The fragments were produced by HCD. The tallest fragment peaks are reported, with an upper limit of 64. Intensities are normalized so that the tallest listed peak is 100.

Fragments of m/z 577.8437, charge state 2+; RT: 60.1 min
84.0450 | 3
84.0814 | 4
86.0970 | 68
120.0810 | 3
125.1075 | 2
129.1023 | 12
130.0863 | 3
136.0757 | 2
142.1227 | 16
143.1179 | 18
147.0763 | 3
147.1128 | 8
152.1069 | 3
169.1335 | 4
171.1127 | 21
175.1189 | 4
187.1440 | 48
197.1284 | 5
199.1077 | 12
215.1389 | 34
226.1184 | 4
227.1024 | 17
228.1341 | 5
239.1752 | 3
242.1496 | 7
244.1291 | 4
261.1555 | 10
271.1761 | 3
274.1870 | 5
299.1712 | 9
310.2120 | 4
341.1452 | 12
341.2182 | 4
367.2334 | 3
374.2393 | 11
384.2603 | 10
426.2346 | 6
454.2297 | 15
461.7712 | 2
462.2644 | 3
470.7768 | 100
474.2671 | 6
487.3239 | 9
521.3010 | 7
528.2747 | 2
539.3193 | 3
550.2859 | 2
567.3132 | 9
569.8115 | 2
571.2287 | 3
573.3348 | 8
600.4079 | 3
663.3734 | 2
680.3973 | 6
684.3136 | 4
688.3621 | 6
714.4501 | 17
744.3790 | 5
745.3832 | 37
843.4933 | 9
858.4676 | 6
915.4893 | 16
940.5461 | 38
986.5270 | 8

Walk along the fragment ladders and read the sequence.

Taking the precursor at m/z 577.8437 with its charge of 2+, we get a neutral mass of 1153.673 Da.

y ladder, starting at 19.018 for water plus a proton, read from the C-terminus:
y1 147.1128: +128.0950 = K
y2 261.1555: +114.0427 = N
y3 374.2393: +113.0838 = L/I
y4 487.3239: +113.0846 = L/I
y5 600.4079: +113.0840 = L/I
y6 714.4501: +114.0422 = N
y7 843.4933: +129.0432 = E
y8 940.5461: +97.0528 = P
How far from the last y ion to MH+? 214.13 = maybe L/I + T; order not shown

The steps fix [214.13]PENLLLNK, where a mass stands for residues that they leave open. L = Leu or Ile.

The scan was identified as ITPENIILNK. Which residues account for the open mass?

- IT: calculated 214.132, observed 214.13
The whole peptide comes to 1153.671 Da, against 1153.673 measured.

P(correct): 0.99
Peaks accounted for: 470.7768: y8++, 86.0970: imm(L/I), 187.1440: a2, 940.5461: y8, 215.1389: b2, 171.1127: internal TP-CO, 714.4501: y6, 227.1024: internal PE, 454.2297: internal PENI, 129.1023: y1-H2O, 341.1452: internal PEN, 199.1077: internal TP, 374.2393: y3, 261.1555: y2, 567.3132: internal PENII, 487.3239: y4, 843.4933: y7, 147.1128: y1, 521.3010: y9++, 680.3973: internal PENIIL, 197.1284: b2-H2O, 228.1341: internal NI, 84.0814: imm(K-NH3), 341.2182: internal NII, 244.1291: y2-NH3, 130.0863: y1-NH3, 462.2644: y8-NH3++, 600.4079: y5, 84.0450: imm(E-H2O), 461.7712: y8-H2O++